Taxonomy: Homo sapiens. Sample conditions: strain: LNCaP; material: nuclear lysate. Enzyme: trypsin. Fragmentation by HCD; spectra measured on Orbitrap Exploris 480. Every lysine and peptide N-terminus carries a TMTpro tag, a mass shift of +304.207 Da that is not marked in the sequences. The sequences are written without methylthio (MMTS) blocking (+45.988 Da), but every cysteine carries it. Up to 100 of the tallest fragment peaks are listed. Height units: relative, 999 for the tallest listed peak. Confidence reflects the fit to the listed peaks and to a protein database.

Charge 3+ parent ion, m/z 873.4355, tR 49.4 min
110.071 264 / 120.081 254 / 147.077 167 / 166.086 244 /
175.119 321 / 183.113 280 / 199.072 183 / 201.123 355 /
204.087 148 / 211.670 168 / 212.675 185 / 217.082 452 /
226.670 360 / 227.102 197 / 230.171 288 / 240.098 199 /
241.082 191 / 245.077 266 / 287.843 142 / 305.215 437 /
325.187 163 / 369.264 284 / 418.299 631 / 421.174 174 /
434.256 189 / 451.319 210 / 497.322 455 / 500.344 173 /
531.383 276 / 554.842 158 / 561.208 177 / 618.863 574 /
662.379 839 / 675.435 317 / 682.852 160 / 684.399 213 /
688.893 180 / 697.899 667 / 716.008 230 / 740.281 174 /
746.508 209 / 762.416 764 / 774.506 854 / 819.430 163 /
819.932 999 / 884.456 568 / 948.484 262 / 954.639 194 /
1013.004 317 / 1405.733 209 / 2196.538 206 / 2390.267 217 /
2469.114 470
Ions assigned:
166.086	y1 +F
369.264	b1^2+ +K
497.322	b3^2+ +QQ
618.863	b5^2+ +NE
662.379	b6^2+ +S
697.899	b7^2+ +A
762.416	b8^2+ +E
819.932	b9^2+ +D
884.456	b10^2+ +E
948.484	b11^2+ +Q
1013.004	b12^2+ +E
688.893	b7-18^2+
120.081	imm F
305.215	whole tag
Top hit: KQQNESAEDEQELSEVF (prob. 0.99)
Elemental formula: C99[13C]14H178N24[15N]4O42; Calculated monoisotopic mass: 2617.3005 Da; Share of listed intensity explained: 41%; Bond coverage: 11 of 16; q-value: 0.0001; Taxon: Homo sapiens